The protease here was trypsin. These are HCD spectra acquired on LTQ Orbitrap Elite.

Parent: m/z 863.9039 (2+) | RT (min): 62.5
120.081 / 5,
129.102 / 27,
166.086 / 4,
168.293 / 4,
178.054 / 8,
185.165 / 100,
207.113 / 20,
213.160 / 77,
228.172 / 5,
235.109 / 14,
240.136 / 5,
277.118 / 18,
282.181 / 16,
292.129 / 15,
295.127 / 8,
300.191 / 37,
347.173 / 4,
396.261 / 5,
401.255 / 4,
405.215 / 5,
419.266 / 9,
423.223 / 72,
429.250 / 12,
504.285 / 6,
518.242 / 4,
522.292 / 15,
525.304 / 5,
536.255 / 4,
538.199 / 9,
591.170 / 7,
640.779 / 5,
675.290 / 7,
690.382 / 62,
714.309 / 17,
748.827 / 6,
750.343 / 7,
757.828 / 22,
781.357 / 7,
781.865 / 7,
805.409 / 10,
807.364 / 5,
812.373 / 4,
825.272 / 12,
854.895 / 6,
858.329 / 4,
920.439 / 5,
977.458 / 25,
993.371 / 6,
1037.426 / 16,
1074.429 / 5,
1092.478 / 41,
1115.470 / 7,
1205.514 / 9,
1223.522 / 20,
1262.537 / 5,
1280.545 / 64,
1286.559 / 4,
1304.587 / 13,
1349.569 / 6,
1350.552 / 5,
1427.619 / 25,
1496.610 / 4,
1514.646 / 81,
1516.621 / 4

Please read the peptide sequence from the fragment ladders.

The neutral mass calculated from the precursor m/z 863.9039 and charge 2+ is 1725.793 Da.

y-ion series, C-terminus onward, starting at 19.018 (water plus a proton):
y1 166.086: +147.068 = F
y2 295.127: +129.041 = E
y3 423.223: +128.096 = K
y4 522.292: +99.069 = V
y6 690.382: +168.090 = a gap (could be A + P, in either order)
y7 805.409: +115.027 = D
y8 920.439: +115.030 = D
y9 977.458: +57.019 = G
y10 1092.478: +115.020 = D
y11 1223.522: +131.044 = M
y12 1280.545: +57.023 = G
y13 1427.619: +147.074 = F
y14 1514.646: +87.027 = S
From the last y ion to the whole peptide (MH+): 212.15 = a gap (could be L/I + V, in either order)

Beginning at a proton (1.007), read the b ions from the N-terminus:
b2 213.160: +212.153 = a gap (could be L/I + V, in either order)
b3 300.191: +87.031 = S
b5 504.285: +204.094 = a gap (could be F + G, in either order)
b7 750.343: +246.058 = a gap (could be D + M, in either order)
b8 807.364: +57.021 = G
b10 1037.426: +230.062 = maybe D + D
b12 1205.514: +168.088 = a gap (could be A + P, in either order)
b13 1304.587: +99.073 = V
Remainder from the last b ion to MH+ minus water: 404.20 = a stretch that the mass alone does not identify

Together the steps give <gap 212.153>SFGMDGDD<gap 168.088>VKEF, with each open stretch written as its mass.

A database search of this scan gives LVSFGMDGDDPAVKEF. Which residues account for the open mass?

The gap of 212.153 is LV, calculated 212.152.
The gap of 168.088 is PA, calculated 168.090.
Its calculated mass is 1725.792 Da, and the precursor gives 1725.793.

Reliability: 0.99
Identified fragments: 120.081 -> immonium F; 166.086 -> y1; 185.165 -> a2; 207.113 -> SF-CO internal; 213.160 -> b2; 228.172 -> VK internal; 235.109 -> SF internal; 277.118 -> y2-H2O; 282.181 -> b3-H2O; 292.129 -> SFG internal; 295.127 -> y2; 300.191 -> b3; 396.261 -> PAVK internal; 405.215 -> y3-H2O; 423.223 -> y3; 429.250 -> b4-H2O; 504.285 -> b5; 522.292 -> y4; 525.304 -> PAVKE internal; 640.779 -> y12 2+; 690.382 -> y6; 714.309 -> y13 2+; 748.827 -> y14-H2O 2+; 750.343 -> b7; 757.828 -> y14 2+; 781.357 -> b15 2+; 781.865 -> b15 2+ 13C; 805.409 -> y7; 807.364 -> b8; 854.895 -> precursor-H2O 2+; 920.439 -> y8; 977.458 -> y9; 1037.426 -> b10; 1092.478 -> y10; 1205.514 -> b12; 1223.522 -> y11; 1262.537 -> y12-H2O; 1280.545 -> y12; 1286.559 -> b13-H2O; 1304.587 -> b13; 1427.619 -> y13; 1514.646 -> y14